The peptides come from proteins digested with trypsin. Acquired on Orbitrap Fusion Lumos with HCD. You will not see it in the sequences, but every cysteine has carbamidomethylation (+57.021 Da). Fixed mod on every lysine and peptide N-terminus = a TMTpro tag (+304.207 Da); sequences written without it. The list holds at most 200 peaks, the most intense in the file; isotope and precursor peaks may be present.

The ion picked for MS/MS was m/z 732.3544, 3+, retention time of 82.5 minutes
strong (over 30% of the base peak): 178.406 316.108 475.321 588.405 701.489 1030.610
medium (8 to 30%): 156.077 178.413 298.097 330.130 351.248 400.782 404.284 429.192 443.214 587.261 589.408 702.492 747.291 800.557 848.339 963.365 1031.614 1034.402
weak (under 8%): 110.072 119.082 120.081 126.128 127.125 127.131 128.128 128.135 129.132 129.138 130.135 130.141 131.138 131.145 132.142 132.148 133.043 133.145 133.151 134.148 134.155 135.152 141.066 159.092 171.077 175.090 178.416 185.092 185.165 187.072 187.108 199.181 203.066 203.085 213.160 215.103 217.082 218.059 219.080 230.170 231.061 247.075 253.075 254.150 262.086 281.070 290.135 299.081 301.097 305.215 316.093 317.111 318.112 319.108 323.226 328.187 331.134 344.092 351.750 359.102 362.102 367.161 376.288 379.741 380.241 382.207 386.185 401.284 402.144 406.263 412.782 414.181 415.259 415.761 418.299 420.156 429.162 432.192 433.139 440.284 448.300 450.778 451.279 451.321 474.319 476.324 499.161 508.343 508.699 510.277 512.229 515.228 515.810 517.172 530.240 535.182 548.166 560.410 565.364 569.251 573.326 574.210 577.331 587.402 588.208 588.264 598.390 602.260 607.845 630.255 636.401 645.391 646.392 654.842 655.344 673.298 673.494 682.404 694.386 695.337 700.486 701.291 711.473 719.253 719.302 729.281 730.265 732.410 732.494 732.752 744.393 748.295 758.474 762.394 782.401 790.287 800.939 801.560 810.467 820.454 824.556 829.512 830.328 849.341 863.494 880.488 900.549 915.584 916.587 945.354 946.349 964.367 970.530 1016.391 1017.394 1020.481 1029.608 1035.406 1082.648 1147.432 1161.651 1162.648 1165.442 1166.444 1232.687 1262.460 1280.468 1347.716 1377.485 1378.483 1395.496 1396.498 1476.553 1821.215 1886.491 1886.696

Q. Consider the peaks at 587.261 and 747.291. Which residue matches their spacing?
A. The two peaks differ by 160.030; this matches cysteine (C) with carbamidomethylation, residue mass 160.031.

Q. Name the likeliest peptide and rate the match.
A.
- VAILVDDMADTCGTICH - confident

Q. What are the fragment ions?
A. [(156.077, "y1+"), (316.108, "y2+"), (429.192, "y3+"), (215.103, "y3++"), (530.240, "y4+"), (587.261, "y5+"), (747.291, "y6+"), (848.339, "y7+"), (963.365, "y8+"), (1034.402, "y9+"), (1165.442, "y10+"), (1280.468, "y11+"), (1395.496, "y12+"), (404.284, "b1+"), (475.321, "b2+"), (588.405, "b3+"), (701.489, "b4+"), (800.557, "b5+"), (915.584, "b6+"), (1030.610, "b7+"), (1161.651, "b8+"), (1232.687, "b9+"), (1347.716, "b10+"), (298.097, "y2-H2O+"), (512.229, "y4-H2O+"), (569.251, "y5-H2O+"), (729.281, "y6-H2O+"), (830.328, "y7-H2O+"), (945.354, "y8-H2O+"), (1016.391, "y9-H2O+"), (508.699, "y9-H2O++"), (1147.432, "y10-H2O+"), (1262.460, "y11-H2O+"), (1377.485, "y12-H2O+"), (1476.553, "y13-H2O+"), (376.288, "a1+"), (560.410, "a3+"), (673.494, "a4+"), (175.090, "int. MA-CO"), (185.165, "int. LV-CO"), (187.072, "int. AD"), (203.066, "int. DD-CO"), (203.085, "int. MA"), (213.160, "int. LV"), (217.082, "int. DT"), (218.059, "int. CG"), (219.080, "int. DM-CO"), (231.061, "int. DD"), (247.075, "int. DM"), (262.086, "int. TC"), (301.097, "int. TCG-H2O"), (318.112, "int. DMA"), (319.108, "int. TCG"), (328.187, "int. LVD"), (330.130, "int. VDD"), (362.102, "int. DDM"), (420.156, "int. TCGT"), (432.192, "int. CGTI"), (433.139, "int. DDMA"), (443.214, "int. LVDD"), (110.072, "imm(H)"), (133.043, "imm(C(cam))"), (305.215, "cleaved tag"), (126.128, "reporter"), (127.125, "reporter"), (127.131, "reporter"), (128.128, "reporter"), (128.135, "reporter"), (129.132, "reporter"), (129.138, "reporter"), (130.135, "reporter"), (130.141, "reporter"), (131.138, "reporter"), (131.145, "reporter"), (132.142, "reporter"), (132.148, "reporter"), (133.145, "reporter"), (133.151, "reporter"), (134.148, "reporter"), (134.155, "reporter"), (135.152, "reporter"), (317.111, "y2+ M+1"), (331.134, "int. VDD M+1"), (476.324, "b2+ M+1"), (588.264, "y5+ M+1"), (589.408, "b3+ M+1"), (702.492, "b4+ M+1"), (748.295, "y6+ M+1"), (801.560, "b5+ M+1"), (849.341, "y7+ M+1"), (916.587, "b6+ M+1"), (946.349, "y8-H2O+ M+1"), (964.367, "y8+ M+1"), (1017.394, "y9-H2O+ M+1"), (1031.614, "b7+ M+1"), (1035.406, "y9+ M+1"), (1162.648, "b8+ M+1"), (1166.444, "y10+ M+1"), (1378.483, "y12-H2O+ M+1"), (1396.498, "y12+ M+1")]

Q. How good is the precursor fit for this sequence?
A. The calculated m/z equals 732.3537; accordingly, the error equals +0.9 ppm.

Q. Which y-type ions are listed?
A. y1, y2, y3, y4, y5, y6, y7, y8, y9, y10, y11 and y12.

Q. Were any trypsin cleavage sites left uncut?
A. The peptide contains none.